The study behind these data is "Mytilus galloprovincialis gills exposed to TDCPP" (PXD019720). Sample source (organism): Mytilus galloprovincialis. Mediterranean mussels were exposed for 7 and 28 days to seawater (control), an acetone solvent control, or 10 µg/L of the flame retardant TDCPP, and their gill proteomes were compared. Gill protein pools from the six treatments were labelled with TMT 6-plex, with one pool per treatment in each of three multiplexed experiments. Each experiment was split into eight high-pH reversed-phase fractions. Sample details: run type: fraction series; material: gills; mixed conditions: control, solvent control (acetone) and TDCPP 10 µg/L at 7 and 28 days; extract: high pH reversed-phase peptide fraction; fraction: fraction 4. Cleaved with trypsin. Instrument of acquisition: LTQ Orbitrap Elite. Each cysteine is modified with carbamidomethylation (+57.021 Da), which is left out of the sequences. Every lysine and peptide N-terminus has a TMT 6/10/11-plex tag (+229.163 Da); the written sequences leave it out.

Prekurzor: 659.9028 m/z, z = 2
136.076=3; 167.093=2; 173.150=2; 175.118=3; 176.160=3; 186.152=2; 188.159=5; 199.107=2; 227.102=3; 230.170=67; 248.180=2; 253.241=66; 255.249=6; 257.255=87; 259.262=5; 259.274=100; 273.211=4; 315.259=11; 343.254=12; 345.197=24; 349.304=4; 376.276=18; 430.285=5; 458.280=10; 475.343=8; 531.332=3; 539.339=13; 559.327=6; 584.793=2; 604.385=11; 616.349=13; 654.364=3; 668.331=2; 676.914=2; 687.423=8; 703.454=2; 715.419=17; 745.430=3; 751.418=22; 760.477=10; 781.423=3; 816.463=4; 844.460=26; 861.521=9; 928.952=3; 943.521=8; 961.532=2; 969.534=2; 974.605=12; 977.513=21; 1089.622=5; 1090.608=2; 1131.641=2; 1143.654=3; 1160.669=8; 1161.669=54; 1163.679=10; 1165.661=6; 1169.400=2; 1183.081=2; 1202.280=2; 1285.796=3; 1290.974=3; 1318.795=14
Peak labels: 376.276 [y1 +K], 475.343 [y2 +V], 604.385 [y3 +E], 703.454 [y4 +V], 760.477 [y5 +G], 861.521 [y6 +T], 974.605 [y7 +L], 345.197 [b1 +D], 458.280 [b2 +L], 559.327 [b3 +T], 616.349 [b4 +G], 715.419 [b5 +V], 844.460 [b6 +E], 943.521 [b7 +V], 430.285 [a2], 531.332 [a3], 687.423 [a5], 816.463 [a6], 1318.795 [precursor], 230.170 [cleaved tag]
Peptide candidates:
#1 DLTGVEVK - firm
PTMs: only the fixed ones
Intensity explained: 35%
Protein match: Isoleucine--tRNA ligase, cytoplasmic (MGAL_10B019699, A0A8B6DZ60)
Species: Mytilus galloprovincialis
Measured neutral mass: 1317.791 Da
Residues whose order the peaks leave open: none